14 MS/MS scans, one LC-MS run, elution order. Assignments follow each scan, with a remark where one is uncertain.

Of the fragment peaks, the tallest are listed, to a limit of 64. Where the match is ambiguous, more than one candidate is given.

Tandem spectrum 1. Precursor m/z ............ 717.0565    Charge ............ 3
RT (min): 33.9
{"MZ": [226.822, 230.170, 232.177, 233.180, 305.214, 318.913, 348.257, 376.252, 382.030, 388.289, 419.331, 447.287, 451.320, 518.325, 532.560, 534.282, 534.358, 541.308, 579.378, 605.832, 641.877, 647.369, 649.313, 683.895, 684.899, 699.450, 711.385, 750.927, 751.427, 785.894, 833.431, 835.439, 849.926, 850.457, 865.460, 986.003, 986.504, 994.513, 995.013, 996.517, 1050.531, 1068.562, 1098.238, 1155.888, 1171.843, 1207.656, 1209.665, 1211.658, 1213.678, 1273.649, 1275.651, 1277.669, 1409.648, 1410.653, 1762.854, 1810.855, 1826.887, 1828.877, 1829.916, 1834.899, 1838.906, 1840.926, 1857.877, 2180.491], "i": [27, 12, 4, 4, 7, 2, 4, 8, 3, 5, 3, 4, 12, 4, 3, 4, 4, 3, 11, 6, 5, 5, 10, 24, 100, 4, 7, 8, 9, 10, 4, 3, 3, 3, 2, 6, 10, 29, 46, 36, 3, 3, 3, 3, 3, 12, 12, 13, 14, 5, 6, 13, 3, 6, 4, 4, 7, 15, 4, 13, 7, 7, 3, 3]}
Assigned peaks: 451.320 y1, 579.378 y2, 649.313 b3, 785.894 b9^2+, 751.427 y4, 750.927 y8^2+, 711.385 precursor-NH3^3+, 305.214 whole tag, 605.832 b5^2+, 534.282 b2, 835.439 y5-NH3, 541.308 b4^2+, 1050.531 y7-H2O, 849.926 b10^2+, 865.460 y10^2+
Ranked matches:
  (tmtpro)-N(deam)NDK(tmtpro)ESTGDQK(tmtpro) [fair]
  (tmtpro)-NN(deam)DK(tmtpro)ESTGDQK(tmtpro) [speculative]
Localization is not certain.

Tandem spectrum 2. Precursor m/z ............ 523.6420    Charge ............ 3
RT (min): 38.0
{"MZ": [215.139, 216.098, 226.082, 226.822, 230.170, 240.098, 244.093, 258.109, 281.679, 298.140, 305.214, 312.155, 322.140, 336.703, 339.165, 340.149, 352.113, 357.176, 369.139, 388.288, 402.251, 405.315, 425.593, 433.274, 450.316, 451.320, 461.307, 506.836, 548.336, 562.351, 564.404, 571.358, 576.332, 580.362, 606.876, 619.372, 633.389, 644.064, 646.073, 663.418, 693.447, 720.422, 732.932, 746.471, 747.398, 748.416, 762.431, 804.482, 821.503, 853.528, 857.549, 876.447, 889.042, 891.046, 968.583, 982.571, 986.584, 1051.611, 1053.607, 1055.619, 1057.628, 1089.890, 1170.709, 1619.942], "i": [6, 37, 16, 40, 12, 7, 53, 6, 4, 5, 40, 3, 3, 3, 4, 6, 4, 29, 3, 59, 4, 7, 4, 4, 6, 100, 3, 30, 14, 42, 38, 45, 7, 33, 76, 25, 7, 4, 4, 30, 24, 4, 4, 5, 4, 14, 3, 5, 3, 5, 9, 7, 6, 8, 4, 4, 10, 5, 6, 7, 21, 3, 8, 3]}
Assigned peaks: 451.320 y1, 606.876 y5^2+, 244.093 b2, 571.358 y4^2+, 562.351 y2-H2O, 305.214 whole tag, 216.098 a2, 580.362 y2, 506.836 y3^2+, 663.418 y6^2+, 357.176 b3, 226.082 b2-H2O, 633.389 internal AEK(tmtpro), 340.149 b3-NH3, 746.471 internal LAEK(tmtpro), 339.165 b3-H2O, 281.679 y2-H2O^2+, 762.431 internal AEK(tmtpro)E
Ranked matches:
  NELAEK(tmtpro)EK(tmtpro) [firm]

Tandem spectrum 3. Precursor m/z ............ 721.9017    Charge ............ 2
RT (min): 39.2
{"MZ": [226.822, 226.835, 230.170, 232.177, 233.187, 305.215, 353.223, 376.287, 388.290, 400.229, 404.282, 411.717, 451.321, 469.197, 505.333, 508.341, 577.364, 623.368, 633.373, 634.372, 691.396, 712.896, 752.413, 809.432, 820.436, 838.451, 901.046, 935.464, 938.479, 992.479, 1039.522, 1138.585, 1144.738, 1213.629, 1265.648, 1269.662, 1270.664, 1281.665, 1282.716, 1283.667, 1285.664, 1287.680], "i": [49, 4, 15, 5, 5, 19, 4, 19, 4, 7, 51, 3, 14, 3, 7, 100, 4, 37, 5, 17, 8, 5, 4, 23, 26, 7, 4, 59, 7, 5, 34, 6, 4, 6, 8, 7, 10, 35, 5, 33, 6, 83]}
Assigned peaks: 508.341 y2, 935.464 b6, 404.282 b1, 623.368 y3, 1039.522 y7, 820.436 b5, 809.432 y5, 305.215 whole tag, 376.287 a1, 634.372 b3, 451.321 y1, 691.396 b4, 505.333 b2, 938.479 y6, 992.479 b7, 712.896 precursor-H2O^2+, 752.413 y4
Ranked matches:
  (tmtpro)-VTEGEN(deam)GK(tmtpro) [firm]

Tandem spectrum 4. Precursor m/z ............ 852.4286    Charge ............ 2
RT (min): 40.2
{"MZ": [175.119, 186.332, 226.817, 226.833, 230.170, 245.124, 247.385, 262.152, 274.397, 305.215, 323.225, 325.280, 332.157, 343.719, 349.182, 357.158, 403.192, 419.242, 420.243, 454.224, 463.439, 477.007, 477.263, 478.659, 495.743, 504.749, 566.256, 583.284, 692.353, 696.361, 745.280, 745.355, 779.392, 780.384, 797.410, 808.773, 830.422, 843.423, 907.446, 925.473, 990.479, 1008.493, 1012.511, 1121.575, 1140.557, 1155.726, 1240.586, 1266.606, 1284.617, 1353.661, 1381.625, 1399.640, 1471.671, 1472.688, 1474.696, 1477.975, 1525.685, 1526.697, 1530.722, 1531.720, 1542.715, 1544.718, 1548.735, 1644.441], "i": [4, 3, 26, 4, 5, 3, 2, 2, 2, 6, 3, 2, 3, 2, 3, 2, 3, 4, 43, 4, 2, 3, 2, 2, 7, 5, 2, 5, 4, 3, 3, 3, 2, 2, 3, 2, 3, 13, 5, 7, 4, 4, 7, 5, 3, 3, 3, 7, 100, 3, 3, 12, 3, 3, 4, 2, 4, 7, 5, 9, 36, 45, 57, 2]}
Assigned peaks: 1284.617 b10, 420.243 b1, 843.423 precursor-H2O^2+, 1012.511 y10, 1266.606 b10-H2O, 925.473 y9, 305.215 whole tag, 907.446 b7, 1121.575 b9, 583.284 y5, 1008.493 b8, 175.119 y1, 692.353 b4, 990.479 b8-H2O, 696.361 y6, 349.182 y3, 245.124 y2-NH3, 403.192 y4-NH3, 797.410 y7, 1140.557 y11, 332.157 y3-NH3, 477.263 b2, 262.152 y2, 779.392 b5, 780.384 y7-NH3, 566.256 y5-NH3
Ranked matches:
  (tmtpro)-N(deam)GSQSGATLYASSR [firm]

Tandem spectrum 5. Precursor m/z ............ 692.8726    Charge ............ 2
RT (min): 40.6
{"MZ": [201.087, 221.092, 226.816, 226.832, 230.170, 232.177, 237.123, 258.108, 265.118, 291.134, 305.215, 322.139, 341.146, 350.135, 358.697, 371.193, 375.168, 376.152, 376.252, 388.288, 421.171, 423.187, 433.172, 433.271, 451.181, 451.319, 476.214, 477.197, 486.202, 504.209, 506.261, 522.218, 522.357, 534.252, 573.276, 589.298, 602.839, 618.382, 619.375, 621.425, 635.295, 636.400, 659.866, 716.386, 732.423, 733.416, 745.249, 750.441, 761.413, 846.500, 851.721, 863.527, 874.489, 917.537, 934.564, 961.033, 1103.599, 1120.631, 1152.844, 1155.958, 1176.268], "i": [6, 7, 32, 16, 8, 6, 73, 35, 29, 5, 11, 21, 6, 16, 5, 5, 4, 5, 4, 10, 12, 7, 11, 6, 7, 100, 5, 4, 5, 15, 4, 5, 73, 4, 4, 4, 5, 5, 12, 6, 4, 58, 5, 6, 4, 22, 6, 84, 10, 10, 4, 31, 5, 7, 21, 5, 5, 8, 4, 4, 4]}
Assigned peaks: 451.319 y1, 750.441 y4, 522.357 y2, 237.123 a2, 636.400 y3, 258.108 internal GEA, 863.527 y5, 265.118 b2, 733.416 y4-NH3, 934.564 y6, 322.139 b3, 350.135 internal YGE, 504.209 b5-H2O, 421.171 internal YGEA, 619.375 y3-NH3, 305.215 whole tag, 433.172 b4-H2O, 846.500 y5-NH3, 1120.631 y8, 451.181 b4, 917.537 y6-NH3, 423.187 a4, 221.092 internal YG, 201.087 internal EA, 522.218 b5, 1103.599 y8-NH3, 371.193 internal GEAL
Ranked matches:
  TYGEALNNAK(tmtpro) [firm]

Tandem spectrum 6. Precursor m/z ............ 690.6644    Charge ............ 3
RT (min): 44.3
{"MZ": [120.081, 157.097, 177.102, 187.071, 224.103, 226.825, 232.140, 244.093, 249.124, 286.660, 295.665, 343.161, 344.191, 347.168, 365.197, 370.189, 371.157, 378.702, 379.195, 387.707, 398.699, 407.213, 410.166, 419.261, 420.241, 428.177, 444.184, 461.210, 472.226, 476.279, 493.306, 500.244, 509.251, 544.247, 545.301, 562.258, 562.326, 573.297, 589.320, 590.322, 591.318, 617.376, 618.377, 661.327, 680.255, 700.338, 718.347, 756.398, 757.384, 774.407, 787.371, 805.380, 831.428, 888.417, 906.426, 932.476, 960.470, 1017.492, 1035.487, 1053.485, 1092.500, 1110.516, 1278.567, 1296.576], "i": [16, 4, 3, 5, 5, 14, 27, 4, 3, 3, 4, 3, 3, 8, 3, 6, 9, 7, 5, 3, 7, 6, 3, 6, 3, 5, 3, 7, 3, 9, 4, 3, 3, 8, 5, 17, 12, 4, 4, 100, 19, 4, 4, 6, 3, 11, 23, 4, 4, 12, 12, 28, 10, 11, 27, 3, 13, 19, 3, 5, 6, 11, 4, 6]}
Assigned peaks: 590.322 b3, 805.380 y8, 906.426 y9, 232.140 y2, 718.347 y7, 1017.492 b8, 562.258 y5, 120.081 imm(F), 960.470 b7, 774.407 b5, 562.326 a3, 787.371 y8-H2O, 888.417 y9-H2O, 1110.516 y11, 700.338 y7-H2O, 831.428 b6, 476.279 b2, 371.157 internal PSGE, 347.168 y3, 544.247 y5-H2O, 461.210 y4, 661.327 y6, 1296.576 y13, 419.261 b1, 1092.500 y11-H2O, 428.177 internal PSGEG, 187.071 internal GE, 1278.567 y13-H2O, 573.297 b3-NH3, 157.097 internal GV, 756.398 b5-H2O, 244.093 internal GEG, 757.384 b5-NH3, 1035.487 y10-H2O, 249.124 internal FT, 932.476 a7, 444.184 y4-NH3
Ranked matches:
  (tmtpro)-NGNPSGEGFTSGVTNN(deam)GR [firm]

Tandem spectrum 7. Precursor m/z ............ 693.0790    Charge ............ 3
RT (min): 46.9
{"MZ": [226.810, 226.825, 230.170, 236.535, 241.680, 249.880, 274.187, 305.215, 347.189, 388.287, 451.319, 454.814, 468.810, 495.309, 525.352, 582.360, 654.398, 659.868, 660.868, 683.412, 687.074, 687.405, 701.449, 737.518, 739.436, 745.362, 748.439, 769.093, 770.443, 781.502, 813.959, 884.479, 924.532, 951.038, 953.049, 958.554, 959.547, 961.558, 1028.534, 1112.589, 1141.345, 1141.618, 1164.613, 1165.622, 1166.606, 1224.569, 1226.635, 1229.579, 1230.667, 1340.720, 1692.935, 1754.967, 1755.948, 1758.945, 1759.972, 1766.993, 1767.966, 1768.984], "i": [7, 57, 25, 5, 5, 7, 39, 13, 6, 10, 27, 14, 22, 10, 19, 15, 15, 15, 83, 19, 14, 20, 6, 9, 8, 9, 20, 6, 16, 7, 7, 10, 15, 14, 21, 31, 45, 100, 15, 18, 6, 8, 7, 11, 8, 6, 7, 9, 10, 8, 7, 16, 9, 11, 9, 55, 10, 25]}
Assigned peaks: 451.319 y1, 468.810 b3^2+, 748.439 b9^2+, 687.405 precursor-NH3^3+, 525.352 b4^2+, 683.412 y3, 770.443 y4, 654.398 b7^2+, 582.360 y2, 1028.534 y7, 687.074 precursor-H2O^3+, 305.215 whole tag, 884.479 y5, 737.518 b1, 739.436 b9-H2O^2+, 1340.720 y10, 1141.618 y8, 813.959 b10^2+
Ranked matches:
  (tmtpro)-K(tmtpro)AQLGSNSTMK(tmtpro) [firm]

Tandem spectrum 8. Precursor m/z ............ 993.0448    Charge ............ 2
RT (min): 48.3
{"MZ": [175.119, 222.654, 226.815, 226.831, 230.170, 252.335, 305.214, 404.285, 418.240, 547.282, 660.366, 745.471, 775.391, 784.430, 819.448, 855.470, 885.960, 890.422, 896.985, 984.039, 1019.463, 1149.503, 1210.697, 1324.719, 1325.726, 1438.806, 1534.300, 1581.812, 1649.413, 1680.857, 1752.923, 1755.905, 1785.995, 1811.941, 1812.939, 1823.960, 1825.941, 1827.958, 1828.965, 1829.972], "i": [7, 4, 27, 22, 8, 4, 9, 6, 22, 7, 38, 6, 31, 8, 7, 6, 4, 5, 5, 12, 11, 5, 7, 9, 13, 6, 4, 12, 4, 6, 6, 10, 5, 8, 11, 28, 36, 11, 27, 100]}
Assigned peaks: 660.366 y6, 775.391 y7, 418.240 y4, 1325.726 b6 isotope, 984.039 precursor-NH3^2+, 1019.463 y9, 305.214 whole tag, 1324.719 b6, 175.119 y1, 819.448 b9^2+, 547.282 y5, 404.285 b1, 890.422 y8
Ranked matches:
  (tmtpro)-VK(tmtpro)EEDDIEAATR selected as M+1 [firm]

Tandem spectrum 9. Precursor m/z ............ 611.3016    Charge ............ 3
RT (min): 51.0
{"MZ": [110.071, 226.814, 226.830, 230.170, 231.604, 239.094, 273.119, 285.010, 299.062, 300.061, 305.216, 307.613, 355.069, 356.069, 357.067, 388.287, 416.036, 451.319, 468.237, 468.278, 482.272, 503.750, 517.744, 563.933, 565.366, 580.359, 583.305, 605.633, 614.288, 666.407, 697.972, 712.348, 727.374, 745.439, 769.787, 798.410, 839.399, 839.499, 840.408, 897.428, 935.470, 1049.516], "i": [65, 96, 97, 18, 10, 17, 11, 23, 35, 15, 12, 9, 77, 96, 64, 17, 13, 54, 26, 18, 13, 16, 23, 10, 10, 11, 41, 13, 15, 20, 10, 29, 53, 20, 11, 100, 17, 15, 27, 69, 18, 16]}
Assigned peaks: 798.410 y7, 897.428 b6, 110.071 imm(H), 727.374 y6, 583.305 b2, 712.348 b3, 840.408 b5, 468.237 y8^2+, 517.744 b7^2+, 935.470 y8, 468.278 b1, 1049.516 y10, 614.288 y5, 305.216 whole tag, 273.119 y2-NH3
Ranked matches:
  (tmtpro)-YDEAGGHAIN(-nh3)NIDR [speculative]
  (tmtpro)-YDEAGGHAINN(-nh3)IDR [speculative]
Localization is not certain.

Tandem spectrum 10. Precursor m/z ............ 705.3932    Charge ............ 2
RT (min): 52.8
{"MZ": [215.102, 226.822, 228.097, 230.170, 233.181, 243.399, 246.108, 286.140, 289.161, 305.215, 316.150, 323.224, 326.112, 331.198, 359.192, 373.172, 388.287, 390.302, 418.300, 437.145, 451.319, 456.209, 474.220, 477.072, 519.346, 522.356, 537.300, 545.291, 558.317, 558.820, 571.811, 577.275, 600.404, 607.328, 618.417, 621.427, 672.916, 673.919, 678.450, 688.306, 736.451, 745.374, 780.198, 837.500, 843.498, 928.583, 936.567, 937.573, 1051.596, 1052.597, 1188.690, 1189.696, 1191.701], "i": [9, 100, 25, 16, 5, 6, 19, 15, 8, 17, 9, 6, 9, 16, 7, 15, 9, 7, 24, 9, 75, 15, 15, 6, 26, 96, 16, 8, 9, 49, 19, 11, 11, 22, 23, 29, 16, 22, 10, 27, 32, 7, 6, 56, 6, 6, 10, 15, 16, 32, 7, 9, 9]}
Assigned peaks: 522.356 y2, 451.319 y1, 837.500 y5, 736.451 y4, 621.427 y3, 228.097 b3-H2O, 246.108 b3, 305.215 whole tag, 1051.596 y7, 331.198 a4, 286.140 internal GID, 456.209 b5-H2O, 373.172 internal SGID, 474.220 b5, 936.567 y6, 316.150 internal DVT, 359.192 b4
Ranked matches:
  TSGIDVTDVAK(tmtpro) [firm]

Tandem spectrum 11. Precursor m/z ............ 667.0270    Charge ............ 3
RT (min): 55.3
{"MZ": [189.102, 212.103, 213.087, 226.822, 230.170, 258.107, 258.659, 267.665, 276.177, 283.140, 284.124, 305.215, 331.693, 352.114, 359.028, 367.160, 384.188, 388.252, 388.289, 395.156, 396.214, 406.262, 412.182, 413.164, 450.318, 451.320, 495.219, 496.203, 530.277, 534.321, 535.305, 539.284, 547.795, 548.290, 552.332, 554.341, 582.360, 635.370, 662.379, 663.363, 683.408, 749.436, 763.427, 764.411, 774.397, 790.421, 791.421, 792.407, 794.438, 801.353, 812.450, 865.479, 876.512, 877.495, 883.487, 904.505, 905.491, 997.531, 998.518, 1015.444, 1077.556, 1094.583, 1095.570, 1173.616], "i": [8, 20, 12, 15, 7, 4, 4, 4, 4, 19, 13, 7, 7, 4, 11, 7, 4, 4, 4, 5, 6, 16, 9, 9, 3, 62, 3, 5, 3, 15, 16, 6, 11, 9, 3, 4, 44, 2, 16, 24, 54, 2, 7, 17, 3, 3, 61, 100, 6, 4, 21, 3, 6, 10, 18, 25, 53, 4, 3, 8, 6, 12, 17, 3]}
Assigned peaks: 451.320 y1, 791.421 b4, 683.408 y3, 582.360 y2, 904.505 b5, 812.450 y4, 883.487 y5, 1095.570 y7, 662.379 b3, 406.262 b1, 534.321 b2, 284.124 internal PN(deam)A, 213.087 internal PN(deam), 413.164 internal PN(deam)AE, 548.290 y7^2+, 763.427 a4, 305.215 whole tag, 794.438 y4-H2O, 1077.556 y7-H2O, 876.512 a5, 539.284 y7-H2O^2+, 258.107 internal QE, 998.518 y6, 865.479 y5-H2O, 774.397 b4-NH3
Ranked matches:
  (tmtpro)-TQQEIPN(deam)AETMK(tmtpro) [fair]
  (tmtpro)-TQQ(deam)EIPNAETMK(tmtpro) [speculative]
Localization is not certain.

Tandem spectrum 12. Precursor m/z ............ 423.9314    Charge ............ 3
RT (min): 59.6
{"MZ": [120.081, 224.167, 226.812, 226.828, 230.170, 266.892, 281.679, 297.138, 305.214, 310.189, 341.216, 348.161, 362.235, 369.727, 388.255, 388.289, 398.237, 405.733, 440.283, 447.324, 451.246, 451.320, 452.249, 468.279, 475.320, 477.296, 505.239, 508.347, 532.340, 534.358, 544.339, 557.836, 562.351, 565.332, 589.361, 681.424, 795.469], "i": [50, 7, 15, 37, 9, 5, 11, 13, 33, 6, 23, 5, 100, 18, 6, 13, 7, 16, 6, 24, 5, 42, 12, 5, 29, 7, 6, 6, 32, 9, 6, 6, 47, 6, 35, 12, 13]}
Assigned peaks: 362.235 b1, 120.081 imm(F), 451.320 y1, 589.361 b4, 305.214 whole tag, 532.340 b3, 475.320 b2, 447.324 a2, 341.216 y3^2+, 369.727 y4^2+, 795.469 y5, 681.424 y3, 534.358 y2, 398.237 y5^2+
Ranked matches:
  (tmtpro)-GIGGFT(-h2o)K(tmtpro) [good]

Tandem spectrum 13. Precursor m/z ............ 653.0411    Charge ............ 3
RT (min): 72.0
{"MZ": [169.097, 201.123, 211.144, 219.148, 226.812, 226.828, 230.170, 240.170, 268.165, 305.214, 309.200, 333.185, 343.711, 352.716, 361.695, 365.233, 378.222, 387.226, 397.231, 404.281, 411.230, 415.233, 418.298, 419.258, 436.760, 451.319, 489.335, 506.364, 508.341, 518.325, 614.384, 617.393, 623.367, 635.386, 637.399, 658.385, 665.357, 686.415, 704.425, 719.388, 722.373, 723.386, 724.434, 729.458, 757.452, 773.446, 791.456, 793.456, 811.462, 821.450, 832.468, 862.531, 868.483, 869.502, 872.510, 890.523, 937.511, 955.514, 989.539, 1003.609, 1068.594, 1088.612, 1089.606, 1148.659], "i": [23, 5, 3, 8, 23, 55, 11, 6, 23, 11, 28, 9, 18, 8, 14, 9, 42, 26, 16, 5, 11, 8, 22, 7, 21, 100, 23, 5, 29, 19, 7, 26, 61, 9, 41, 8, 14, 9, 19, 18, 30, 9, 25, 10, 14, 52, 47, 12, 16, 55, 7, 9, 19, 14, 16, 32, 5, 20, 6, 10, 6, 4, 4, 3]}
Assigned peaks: 451.319 y1, 623.367 y3, 821.450 b5, 508.341 y2, 268.165 internal VPA, 518.325 b2, 704.425 y4-H2O, 665.357 b3, 869.502 y5, 757.452 b5-CH4SO, 793.456 a5, 305.214 whole tag, 658.385 b4-CH4SO, 415.233 internal PAVF, 419.258 b1, 989.539 b7, 1089.606 b8 isotope, 1088.612 b8
Ranked matches:
  (tmtpro)-NVM(ox)GVPAVFVN(deam)GK(tmtpro) [good]

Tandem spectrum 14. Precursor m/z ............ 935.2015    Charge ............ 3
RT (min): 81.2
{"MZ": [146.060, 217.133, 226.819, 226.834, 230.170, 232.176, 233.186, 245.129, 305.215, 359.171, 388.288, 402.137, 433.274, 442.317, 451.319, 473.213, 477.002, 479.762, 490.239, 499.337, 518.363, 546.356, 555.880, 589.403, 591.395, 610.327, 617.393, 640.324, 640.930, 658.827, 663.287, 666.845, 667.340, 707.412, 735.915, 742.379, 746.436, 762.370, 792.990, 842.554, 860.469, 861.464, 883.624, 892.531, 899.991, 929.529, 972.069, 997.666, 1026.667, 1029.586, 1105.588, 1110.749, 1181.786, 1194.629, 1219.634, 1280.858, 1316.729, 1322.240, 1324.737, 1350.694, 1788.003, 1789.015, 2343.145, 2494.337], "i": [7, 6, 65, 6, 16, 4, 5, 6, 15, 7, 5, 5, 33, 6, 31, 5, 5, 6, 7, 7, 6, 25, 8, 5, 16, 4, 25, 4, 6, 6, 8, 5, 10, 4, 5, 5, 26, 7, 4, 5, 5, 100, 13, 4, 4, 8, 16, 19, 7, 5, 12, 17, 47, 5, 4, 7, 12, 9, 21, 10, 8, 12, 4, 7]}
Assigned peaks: 861.464 b5, 1181.786 y5, 433.274 b1, 451.319 y1, 746.436 b4, 546.356 b2, 617.393 b3, 997.666 y3, 1110.749 y4, 972.069 y11^2+, 591.395 y5^2+, 305.215 whole tag, 883.624 y2, 1105.588 b7, 555.880 y4^2+, 663.287 internal PFNNW(kyn), 929.529 precursor-NH3^3+, 359.171 internal PFN, 499.337 y3^2+, 1280.858 y6, 245.129 internal PF, 640.930 y6^2+, 217.133 internal PF-CO, 442.317 y2^2+, 518.363 a2, 473.213 internal PFNN, 1029.586 y12^2+, 589.403 a3, 792.990 y8^2+, 1219.634 b8
Ranked matches:
  (tmtpro)-QLAEDPFNNW(kyn)VALNK(tmtpro)K(tmtpro) [good]

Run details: The peptides result from digestion with trypsin. Spectra were acquired on Orbitrap Fusion Lumos.